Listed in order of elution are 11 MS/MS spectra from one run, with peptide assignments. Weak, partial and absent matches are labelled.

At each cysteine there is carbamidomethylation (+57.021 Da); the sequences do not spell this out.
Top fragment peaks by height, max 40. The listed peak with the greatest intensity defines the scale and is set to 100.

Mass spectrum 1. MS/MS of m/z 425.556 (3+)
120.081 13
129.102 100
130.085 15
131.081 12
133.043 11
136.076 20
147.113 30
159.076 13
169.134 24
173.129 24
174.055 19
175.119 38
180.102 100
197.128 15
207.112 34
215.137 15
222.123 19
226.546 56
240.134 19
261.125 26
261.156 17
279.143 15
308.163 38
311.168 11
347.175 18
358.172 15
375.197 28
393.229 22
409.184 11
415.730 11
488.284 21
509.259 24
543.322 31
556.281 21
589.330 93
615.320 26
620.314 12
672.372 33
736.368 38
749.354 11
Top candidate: TGVCGKEPTVAR
Confidence in the match: very likely, 85%
Molecular formula: C52H91N17O18S; Cleavages seen: 5 of 11; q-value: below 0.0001
Fragment ions:
175.119  y1
543.322  y5
672.372  y6
509.259  y9++
159.076  b2
240.134  b3-H2O
131.081  a2
133.043  imm C(cam)

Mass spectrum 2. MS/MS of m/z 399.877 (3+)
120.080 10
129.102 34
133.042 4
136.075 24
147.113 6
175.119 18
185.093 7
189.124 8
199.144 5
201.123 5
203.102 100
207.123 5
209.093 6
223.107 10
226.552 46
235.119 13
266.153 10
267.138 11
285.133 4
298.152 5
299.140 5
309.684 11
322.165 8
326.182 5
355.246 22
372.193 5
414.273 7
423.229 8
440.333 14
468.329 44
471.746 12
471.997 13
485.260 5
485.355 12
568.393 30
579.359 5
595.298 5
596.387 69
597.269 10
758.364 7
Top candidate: KFHAQYPHVA
Confidence in the match: likely, 70%
Fragment ions:
189.124  y2
326.182  y3
423.229  y4
595.298  b5-NH3
298.152  b5-NH3++
758.364  b6-NH3
120.080  imm F
136.075  imm Y

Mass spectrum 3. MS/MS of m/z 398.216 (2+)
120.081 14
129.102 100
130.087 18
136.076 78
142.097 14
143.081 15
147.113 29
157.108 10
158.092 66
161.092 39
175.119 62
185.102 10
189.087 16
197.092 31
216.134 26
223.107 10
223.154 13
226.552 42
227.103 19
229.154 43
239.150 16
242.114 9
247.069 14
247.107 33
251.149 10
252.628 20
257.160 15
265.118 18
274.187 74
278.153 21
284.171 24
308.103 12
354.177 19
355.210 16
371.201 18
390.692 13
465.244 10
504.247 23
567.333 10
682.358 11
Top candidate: no peptide assigned

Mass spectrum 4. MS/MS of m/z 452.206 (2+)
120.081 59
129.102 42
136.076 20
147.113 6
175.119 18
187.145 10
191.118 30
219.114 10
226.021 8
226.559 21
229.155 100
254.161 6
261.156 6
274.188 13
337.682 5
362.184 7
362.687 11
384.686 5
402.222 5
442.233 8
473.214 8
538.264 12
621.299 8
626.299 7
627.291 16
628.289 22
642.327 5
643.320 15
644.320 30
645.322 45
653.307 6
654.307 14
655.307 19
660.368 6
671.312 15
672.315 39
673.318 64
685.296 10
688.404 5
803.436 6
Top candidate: AFM[Oxidation]YNNK
Confidence in the match: likely, 70%
Fragment ions:
147.113  y1
261.156  y2
538.264  y4
685.296  y5
219.114  b2
129.102  y1-H2O
621.299  y5-CH4SO
191.118  a2
120.081  imm F
136.076  imm Y

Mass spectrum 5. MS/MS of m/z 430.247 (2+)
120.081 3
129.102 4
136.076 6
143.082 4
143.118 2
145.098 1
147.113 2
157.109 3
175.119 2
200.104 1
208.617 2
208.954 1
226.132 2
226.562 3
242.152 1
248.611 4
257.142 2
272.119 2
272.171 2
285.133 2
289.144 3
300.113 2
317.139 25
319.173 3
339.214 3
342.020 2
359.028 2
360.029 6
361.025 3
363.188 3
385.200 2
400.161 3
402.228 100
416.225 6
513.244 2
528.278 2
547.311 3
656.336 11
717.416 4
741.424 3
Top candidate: AAGLAISEK
Confidence in the match: likely, 70%
Fragment ions:
147.113  y1
363.188  y3
547.311  y5
717.416  y7
143.082  b2
200.104  b3
129.102  y1-H2O

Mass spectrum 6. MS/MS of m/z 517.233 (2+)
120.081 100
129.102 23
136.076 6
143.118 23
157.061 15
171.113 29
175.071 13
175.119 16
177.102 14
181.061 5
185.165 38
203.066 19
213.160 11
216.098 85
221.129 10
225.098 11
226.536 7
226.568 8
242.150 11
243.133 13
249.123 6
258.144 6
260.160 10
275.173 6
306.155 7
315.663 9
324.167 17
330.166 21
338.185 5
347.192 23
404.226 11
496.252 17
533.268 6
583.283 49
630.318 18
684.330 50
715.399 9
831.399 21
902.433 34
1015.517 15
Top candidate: SDFTSGTYR
Confidence in the match: near certain, 99%
Molecular formula: C44H64N12O17; Cleavages seen: 6 of 8; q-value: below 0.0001
Fragment ions:
175.119  y1
338.185  y2
496.252  y4
583.283  y5
684.330  y6
831.399  y7
203.066  b2
175.071  a2
120.081  imm F
136.076  imm Y

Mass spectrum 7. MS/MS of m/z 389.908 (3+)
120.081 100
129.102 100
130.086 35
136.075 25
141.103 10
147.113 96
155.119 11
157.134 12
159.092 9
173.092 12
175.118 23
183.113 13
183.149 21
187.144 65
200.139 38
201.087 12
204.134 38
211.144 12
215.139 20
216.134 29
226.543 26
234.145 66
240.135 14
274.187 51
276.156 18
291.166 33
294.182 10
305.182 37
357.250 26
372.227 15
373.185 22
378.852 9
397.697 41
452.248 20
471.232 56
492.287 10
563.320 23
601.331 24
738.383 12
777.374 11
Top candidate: TLRTEPIPLK
Confidence in the match: likely, 70%
Fragment ions:
147.113  y1
357.250  y3
215.139  b2
601.331  b5
129.102  y1-H2O
130.086  y1-NH3
187.144  a2

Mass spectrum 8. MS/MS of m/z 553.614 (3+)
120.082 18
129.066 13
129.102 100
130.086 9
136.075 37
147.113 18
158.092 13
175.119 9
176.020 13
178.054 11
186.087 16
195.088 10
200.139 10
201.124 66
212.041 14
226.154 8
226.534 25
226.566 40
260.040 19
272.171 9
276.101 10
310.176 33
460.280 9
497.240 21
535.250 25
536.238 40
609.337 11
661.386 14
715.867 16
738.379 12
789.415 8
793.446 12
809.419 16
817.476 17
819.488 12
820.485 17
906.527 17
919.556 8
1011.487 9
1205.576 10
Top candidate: DIPKGHW[Oxidation]AESFVTR
Confidence in the match: likely, 75%
Fragment ions:
175.119  y1
609.337  y5
738.379  y6
809.419  y7
1011.487  y8
1205.576  y10
715.867  y12++
158.092  y1-NH3
497.240  y8-H2O++
201.124  a2
120.082  imm F

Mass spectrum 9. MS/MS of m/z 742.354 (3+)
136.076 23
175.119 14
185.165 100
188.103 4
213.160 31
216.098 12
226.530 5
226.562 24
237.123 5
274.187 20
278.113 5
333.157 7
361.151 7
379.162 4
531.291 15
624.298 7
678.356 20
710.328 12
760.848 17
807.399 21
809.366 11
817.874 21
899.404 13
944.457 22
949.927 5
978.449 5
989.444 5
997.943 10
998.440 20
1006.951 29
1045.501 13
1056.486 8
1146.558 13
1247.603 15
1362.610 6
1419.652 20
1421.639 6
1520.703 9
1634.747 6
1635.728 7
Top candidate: IVGGTYNTGDTTTHEFGAEVR
Confidence in the match: near certain, 99%
Molecular formula: C95H145N27O35; Cleavages seen: 16 of 20; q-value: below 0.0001
Fragment ions:
175.119  y1
274.187  y2
531.291  y5
678.356  y6
807.399  y7
944.457  y8
1045.501  y9
1146.558  y10
1247.603  y11
624.298  y11++
1419.652  y13
710.328  y13++
1520.703  y14
760.848  y14++
1634.747  y15
817.874  y15++
899.404  y16++
949.927  y17++
1006.951  y19++
1056.486  y20++
213.160  b2
978.449  b10
809.366  y15-NH3++
997.943  y19-H2O++
998.440  y19-NH3++
185.165  a2
188.103  int(NT-CO)
216.098  int(NT)
278.113  int(YN)
361.151  int(TYN-H2O)
379.162  int(TYN)
136.076  imm Y

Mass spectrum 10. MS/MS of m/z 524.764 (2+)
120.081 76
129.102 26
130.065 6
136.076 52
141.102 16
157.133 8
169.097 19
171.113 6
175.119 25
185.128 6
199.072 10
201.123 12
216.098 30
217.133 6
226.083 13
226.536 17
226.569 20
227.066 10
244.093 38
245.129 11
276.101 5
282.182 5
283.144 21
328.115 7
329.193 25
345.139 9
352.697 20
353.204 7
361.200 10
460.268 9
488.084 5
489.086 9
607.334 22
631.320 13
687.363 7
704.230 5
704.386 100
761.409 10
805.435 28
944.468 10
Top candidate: NETPFVWR
Confidence in the match: near certain, 99%
Molecular formula: C49H69N13O13; Cleavages seen: 6 of 7; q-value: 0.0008
Fragment ions:
175.119  y1
361.200  y2
460.268  y3
607.334  y4
704.386  y5
352.697  y5++
805.435  y6
244.093  b2
345.139  b3
687.363  y5-NH3
226.083  b2-H2O
227.066  b2-NH3
328.115  b3-NH3
216.098  a2
217.133  int(PF-CO)
245.129  int(PF)
120.081  imm F

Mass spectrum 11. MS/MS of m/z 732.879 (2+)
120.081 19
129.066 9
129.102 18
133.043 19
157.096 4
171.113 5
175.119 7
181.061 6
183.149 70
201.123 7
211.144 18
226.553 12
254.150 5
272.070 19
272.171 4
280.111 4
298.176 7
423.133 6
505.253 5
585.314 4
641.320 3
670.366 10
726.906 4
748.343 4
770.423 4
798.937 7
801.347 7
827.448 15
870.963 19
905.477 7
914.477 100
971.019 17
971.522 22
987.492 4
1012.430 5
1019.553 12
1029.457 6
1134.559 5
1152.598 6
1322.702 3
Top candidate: EVVM[Oxidation]NRLEFLGAA
Confidence in the match: toss-up, 45%
Fragment ions:
987.492  b8
1134.559  b9
201.123  a2
120.081  imm F

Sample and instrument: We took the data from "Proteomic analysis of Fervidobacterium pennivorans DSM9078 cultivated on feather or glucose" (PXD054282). organism=Fervidobacterium pennivorans DSM 9078. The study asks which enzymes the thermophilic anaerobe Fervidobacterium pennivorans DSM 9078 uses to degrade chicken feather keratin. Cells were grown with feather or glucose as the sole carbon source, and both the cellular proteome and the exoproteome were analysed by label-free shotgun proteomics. The sample: strain: DSM 9078; genome: CP003260. Proteolysis was carried out with trypsin. Acquisition instrument: Orbitrap Exploris 480.